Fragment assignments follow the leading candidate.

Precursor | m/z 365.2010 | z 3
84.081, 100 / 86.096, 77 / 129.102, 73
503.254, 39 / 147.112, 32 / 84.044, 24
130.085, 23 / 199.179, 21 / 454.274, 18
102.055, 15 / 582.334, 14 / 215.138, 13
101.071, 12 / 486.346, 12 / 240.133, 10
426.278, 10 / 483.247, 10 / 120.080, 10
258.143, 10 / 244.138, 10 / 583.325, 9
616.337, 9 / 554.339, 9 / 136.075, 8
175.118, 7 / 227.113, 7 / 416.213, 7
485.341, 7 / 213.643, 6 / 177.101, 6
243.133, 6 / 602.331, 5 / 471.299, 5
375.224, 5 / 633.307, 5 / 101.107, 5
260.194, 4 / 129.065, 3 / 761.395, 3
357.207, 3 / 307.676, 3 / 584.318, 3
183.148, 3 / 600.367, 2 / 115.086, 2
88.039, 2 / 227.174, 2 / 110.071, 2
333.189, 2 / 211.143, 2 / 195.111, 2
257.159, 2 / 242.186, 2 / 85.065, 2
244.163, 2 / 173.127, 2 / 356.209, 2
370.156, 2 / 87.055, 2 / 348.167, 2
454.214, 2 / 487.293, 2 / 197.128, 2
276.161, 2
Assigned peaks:
84.081: immonium K-17
129.102: y1-18
147.112: y1
84.044: immonium E-18
130.085: y1-17
102.055: immonium E
483.247: y8(2+)
120.080: immonium F
258.143: y2-18
375.224: y3
633.307: y5
101.107: a1
761.395: y6
357.207: y3-18
333.189: b3
Shortlist:
1. KGFKEEVEK (confidence 99%)
Mods: none
Monoisotopic mass: 1092.5815 Da
Bonds covered: 5 of 8
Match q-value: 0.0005
From protein: Inactive diphosphatase DCS2 (DCS2, Q12123)
Location: 323-331
Species: Saccharomyces cerevisiae
Order taken from the database: G2-F3, V7-E8

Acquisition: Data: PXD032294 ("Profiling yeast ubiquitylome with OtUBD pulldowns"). Sample origin: Saccharomyces cerevisiae. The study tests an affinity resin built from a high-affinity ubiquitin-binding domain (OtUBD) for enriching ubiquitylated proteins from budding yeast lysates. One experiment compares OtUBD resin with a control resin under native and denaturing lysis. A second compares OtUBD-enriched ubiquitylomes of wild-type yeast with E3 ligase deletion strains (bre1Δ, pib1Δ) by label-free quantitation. Conditions of this sample: material: whole cell lysate, affinity pulldown eluate; medium: YPD; time: mid-exponential phase. Digest: trypsin. Instrument for these spectra: Q Exactive.